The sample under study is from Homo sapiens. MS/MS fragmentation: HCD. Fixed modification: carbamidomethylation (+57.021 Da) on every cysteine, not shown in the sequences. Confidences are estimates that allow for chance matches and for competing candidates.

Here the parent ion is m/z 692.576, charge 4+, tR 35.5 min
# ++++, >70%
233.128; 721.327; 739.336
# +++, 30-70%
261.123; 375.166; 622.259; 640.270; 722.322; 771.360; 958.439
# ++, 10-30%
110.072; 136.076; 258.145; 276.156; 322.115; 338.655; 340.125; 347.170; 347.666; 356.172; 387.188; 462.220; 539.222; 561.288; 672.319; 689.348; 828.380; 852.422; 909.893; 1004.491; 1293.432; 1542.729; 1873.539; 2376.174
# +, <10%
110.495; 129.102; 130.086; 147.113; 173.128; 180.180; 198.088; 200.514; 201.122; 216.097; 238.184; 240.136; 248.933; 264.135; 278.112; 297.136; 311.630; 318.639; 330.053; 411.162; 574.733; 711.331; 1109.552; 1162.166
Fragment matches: 110.07 -> imm(H) | 129.10 -> y1-H2O | 130.09 -> y1-NH3 | 136.08 -> imm(Y) | 147.11 -> y1 | 173.13 -> int. TV-CO | 201.12 -> int. TV | 233.13 -> int. PY-CO | 258.15 -> y2-H2O | 261.12 -> int. PY | 276.16 -> y2 | 278.11 -> int. YN | 311.63 -> b6-H2O++ | 322.12 -> b3-H2O | 340.13 -> b3 | 375.17 -> int. PYN | 387.19 -> y3-H2O | 411.16 -> b4 | 462.22 -> y4 | 539.22 -> b5 | 561.29 -> y5 | 622.26 -> b6-H2O | 640.27 -> b6 | 672.32 -> y6-NH3 | 689.35 -> y6 | 721.33 -> b7-H2O | 739.34 -> b7 | 771.36 -> y14++ | 828.38 -> y15++ | 852.42 -> b8 | 958.44 -> y17++ | 1004.49 -> y9
Peptide matches:
* SDHAQTVIPYNPSSHESLDQVGEEK [confident, 99%]
Modified residues: none
Calculated mass: 2766.2733 Da
Bond coverage: 14 of 24
Organism: Homo sapiens
Observed mass: 2766.275 Da
Order not shown by the fragments: S1-H3, P9-Y10, P12-E16, S17-D19, G22-E23